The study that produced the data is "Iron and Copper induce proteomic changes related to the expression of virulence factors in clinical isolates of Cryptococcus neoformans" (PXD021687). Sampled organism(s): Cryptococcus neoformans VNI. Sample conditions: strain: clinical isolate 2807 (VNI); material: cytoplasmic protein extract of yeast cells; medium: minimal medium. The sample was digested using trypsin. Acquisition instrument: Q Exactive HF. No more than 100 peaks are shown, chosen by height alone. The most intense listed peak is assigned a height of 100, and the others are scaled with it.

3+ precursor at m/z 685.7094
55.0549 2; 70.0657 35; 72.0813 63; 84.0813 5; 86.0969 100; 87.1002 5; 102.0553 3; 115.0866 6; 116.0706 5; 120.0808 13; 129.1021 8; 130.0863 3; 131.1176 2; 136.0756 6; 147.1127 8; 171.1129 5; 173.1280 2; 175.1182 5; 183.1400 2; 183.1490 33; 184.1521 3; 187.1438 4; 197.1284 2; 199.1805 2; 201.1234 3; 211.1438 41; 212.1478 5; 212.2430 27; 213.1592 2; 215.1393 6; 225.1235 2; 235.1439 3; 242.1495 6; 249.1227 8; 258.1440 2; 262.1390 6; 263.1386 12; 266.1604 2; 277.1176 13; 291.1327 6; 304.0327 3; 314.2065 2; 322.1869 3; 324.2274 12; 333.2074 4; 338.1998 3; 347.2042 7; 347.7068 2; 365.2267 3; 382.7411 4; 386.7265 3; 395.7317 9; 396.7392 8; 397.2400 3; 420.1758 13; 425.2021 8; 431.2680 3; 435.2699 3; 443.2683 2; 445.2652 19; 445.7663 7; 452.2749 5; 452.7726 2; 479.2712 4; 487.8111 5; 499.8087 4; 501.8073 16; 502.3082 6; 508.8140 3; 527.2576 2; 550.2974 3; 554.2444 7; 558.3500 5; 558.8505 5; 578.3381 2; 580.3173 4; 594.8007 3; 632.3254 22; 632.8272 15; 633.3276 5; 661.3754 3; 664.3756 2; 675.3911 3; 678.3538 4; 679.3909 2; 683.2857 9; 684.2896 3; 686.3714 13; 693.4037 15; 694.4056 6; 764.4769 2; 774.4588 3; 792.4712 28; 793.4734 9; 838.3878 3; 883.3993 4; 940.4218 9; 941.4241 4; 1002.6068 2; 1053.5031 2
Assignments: 147.1127 (y1 +K), 262.1390 (y2 +D), 425.2021 (y3 +Y), 554.2444 (y4 +E), 683.2857 (y5 +E), 883.3993 (y7 +SL), 940.4218 (y8 +G), 1053.5031 (y9 +L), 527.2576 (y9^2), 632.3254 (y11^2 +PL), 266.1604 (b2 +KH), 479.2712 (b4 +NV), 580.3173 (b5 +T), 693.4037 (b6 +I), 347.2042 (b6^2), 792.4712 (b7 +V), 445.2652 (b8^2 +P), 1002.6068 (b9 +L), 501.8073 (b9^2), 558.3500 (b10^2 +L), 129.1021 (y1-H2O), 130.0863 (y1-NH3), 675.3911 (b6-H2O), 338.1998 (b6-H2O^2), 774.4588 (b7-H2O), 764.4769 (a7), 171.1129 (internal-LG), 173.1280 (internal-VT-CO), 183.1490 (internal-PL-CO), 187.1438 (internal-TI-CO), 197.1284 (internal-VP), 201.1234 (internal-VT), 211.1438 (internal-PL), 213.1592 (internal-IV), 215.1393 (internal-TI), 258.1440 (internal-LGS), 314.2065 (internal-VTI), 324.2274 (internal-PLL), 70.0657 (imm P), 72.0813 (imm V), 84.0813 (imm K-NH3), 86.0969 (imm L/I), 102.0553 (imm E), 136.0756 (imm Y), 87.1002 (imm L/I+i), 184.1521 (internal-PL-CO+i), 212.1478 (internal-PL+i), 347.7068 (b6^2+i), 445.7663 (b8^2+i), 502.3082 (b9^2+i), 558.8505 (b10^2+i), 632.8272 (y11^2+i), 633.3276 (y11^2+2i), 684.2896 (y5+i), 694.4056 (b6+i), 793.4734 (b7+i), 941.4241 (y8+i)
Rank 1: KHNVTIVPLLGSLEEYDK
Estimated confidence: 99%
Runners-up: none close
Modifications: none
Calculated mass: 2054.1048 Da
Intensity explained: 73%
From protein: NAD dependent epimerase/dehydratase (CNAG_02673, J9VN50)
Species: Cryptococcus neoformans
Measured neutral mass: 2054.106 Da
Order taken from the database: K1-H2, N3-V4, S12-L13